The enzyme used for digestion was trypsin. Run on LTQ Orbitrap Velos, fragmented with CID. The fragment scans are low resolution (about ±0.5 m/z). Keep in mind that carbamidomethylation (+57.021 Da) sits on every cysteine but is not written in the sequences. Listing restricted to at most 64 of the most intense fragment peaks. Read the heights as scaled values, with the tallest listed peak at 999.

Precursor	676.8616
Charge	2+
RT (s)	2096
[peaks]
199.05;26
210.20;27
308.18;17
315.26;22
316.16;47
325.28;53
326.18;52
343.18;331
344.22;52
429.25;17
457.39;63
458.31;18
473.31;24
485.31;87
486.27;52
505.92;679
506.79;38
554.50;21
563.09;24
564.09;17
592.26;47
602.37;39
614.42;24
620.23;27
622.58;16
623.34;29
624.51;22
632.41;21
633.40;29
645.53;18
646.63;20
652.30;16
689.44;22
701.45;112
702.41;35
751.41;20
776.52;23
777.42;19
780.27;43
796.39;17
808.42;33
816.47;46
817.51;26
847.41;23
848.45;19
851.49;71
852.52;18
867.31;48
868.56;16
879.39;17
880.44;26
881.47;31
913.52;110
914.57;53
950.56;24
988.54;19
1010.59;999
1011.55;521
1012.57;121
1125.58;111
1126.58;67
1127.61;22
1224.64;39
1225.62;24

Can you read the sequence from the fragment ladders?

The precursor's neutral mass is 1351.709 Da, given m/z 676.8616 and charge 2+.

y ions read from the C-terminal end; the starting point is water plus a proton (19.018):
y? 473.31: +454.29 = a gap (residues unknown)
y? 602.37: +129.06 = E
y? 701.45: +99.08 = V
y? 816.47: +115.02 = D
y? 913.52: +97.05 = P
y? 1010.59: +97.07 = P
y? 1125.58: +114.99 = D
y? 1224.64: +99.06 = V
Subtract the last y ion from the whole peptide (MH+): 128.08 = K/Q

From a start of one proton (1.007), the b ions read from the N-terminal end:
b? 343.18: +342.17 = a gap (could be R + W, in either order)
b? 751.41: +408.23 = a gap (residues unknown)
b? 880.44: +129.03 = E
Final b -> MH+ less water: 454.27 = a gap (residues unknown)

Together the steps give (K/Q)VDPPDVE(454.29 Da), with each open stretch written as its mass.

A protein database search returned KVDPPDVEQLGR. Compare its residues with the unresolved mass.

454.29 Da is QLGR, whose residues add up to 454.265.
The whole peptide comes to 1351.710 Da, against 1351.709 measured.

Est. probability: 0.99
Ions assigned: 210.20 [b2-H2O]; 315.26 [a3]; 325.28 [b3-H2O]; 343.18 [b3]; 457.39 [y8^2+]; 473.31 [y4]; 505.92 [y9^2+]; 602.37 [y5]; 701.45 [y6]; 702.41 [y6 isotope]; 751.41 [b7]; 816.47 [y7]; 817.51 [y7 isotope]; 880.44 [b8]; 913.52 [y8]; 914.57 [y8 isotope]; 1010.59 [y9]; 1011.55 [y9 isotope]; 1125.58 [y10]; 1126.58 [y10 isotope]; 1224.64 [y11]; 1225.62 [y11 isotope]